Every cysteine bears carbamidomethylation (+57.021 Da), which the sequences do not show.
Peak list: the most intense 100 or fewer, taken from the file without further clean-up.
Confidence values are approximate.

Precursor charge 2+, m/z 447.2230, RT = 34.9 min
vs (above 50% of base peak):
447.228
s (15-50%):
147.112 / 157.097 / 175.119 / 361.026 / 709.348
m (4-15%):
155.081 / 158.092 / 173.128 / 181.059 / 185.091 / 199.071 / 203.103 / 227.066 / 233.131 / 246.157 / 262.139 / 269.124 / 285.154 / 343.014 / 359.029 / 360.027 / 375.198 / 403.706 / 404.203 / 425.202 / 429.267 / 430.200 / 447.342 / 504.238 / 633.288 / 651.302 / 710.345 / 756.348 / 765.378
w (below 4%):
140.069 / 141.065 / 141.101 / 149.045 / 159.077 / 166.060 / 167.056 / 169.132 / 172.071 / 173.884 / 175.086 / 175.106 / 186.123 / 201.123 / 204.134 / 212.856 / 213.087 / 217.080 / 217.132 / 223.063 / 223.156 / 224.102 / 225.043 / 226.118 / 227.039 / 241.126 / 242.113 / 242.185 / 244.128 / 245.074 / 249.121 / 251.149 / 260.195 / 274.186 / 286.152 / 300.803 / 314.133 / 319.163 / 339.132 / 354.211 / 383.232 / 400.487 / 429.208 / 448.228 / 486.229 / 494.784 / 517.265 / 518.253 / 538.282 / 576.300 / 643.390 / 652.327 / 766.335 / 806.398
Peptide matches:
1. SPGNLYDK, probability 0.99
Elemental formula: C39H60N10O14
Calculated mass: 892.4290 Da
Bond coverage: 7 of 7
Protein match: dolichyl-diphosphooligosaccharide--protein glycotransferase (Stt3b, A0ABK0L9F4)
Protein positions: 504-511
Taxon: Rattus norvegicus
Labelled peaks: 147.112 y1, 262.139 y2, 425.202 y3, 538.282 y4, 652.327 y5, 709.348 y6, 806.398 y7, 403.706 y7++, 185.091 b2, 242.113 b3, 244.128 y2-H2O, 224.102 b3-H2O, 339.132 b4-NH3, 157.097 a2, 269.124 internal PGN, 285.154 internal GNL, 710.345 y6 M+1

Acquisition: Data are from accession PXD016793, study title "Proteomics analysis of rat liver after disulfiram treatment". The material is from Rattus norvegicus. Conditions of this sample: strain: Sprague-Dawley; material: liver; treatment: disulfiram; dose: 100 mg/kg body weight; medium: standard diet; time: 12 weeks. The protease used was trypsin. Fragmentation by HCD; spectra measured on Q Exactive.